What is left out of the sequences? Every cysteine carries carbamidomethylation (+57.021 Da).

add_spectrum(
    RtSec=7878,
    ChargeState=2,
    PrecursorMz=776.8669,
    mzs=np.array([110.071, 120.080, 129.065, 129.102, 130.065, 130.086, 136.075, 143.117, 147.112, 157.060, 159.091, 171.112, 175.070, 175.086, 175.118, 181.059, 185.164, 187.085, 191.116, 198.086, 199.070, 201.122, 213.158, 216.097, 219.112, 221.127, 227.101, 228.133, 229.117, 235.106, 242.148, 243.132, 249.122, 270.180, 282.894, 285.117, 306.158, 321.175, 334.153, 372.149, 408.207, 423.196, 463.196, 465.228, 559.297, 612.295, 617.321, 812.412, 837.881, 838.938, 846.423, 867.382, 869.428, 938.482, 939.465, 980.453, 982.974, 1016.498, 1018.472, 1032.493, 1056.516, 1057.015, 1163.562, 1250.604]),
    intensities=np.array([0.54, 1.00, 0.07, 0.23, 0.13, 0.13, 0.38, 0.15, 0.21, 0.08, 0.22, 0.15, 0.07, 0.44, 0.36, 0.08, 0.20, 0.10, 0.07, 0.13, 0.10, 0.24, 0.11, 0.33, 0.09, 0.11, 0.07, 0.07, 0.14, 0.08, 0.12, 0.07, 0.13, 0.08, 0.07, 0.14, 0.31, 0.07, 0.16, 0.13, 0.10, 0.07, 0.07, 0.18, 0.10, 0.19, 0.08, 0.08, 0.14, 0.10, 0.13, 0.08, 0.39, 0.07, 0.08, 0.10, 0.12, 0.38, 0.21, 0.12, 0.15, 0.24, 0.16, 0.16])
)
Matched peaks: y1 +K (147.11); y3 +SS (321.18); y4 +S (408.21); y5 +G (465.23); y6 +F (612.30); y8 +SL (812.41); y9 +G (869.43); y10 +F (1016.50); y11 +F (1163.56); y12 +S (1250.60); b2 +SS (175.07); y1-H2O (129.10); y1-NH3 (130.09); b2-H2O (157.06); b3-H2O (285.12); b4-H2O (372.15); F immonium (120.08)
Assignment: SSQSFFGSLFGSSSK [very strong]
Mods: none | Elemental formula: C69H101N17O24 | Calculated monoisotopic mass: 1551.7205 Da | Precursor error: -0.8 ppm | Matched intensity: 34% | Bonds covered: 11 of 14 | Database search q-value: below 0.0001 | Neutral mass: 1551.719 Da | Order not fixed by the main ion series: S8-L9

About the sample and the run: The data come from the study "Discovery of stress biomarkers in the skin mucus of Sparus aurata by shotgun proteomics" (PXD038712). The specimen is from Sparus aurata. Protein digestion was performed with trypsin. The instrument was Q Exactive.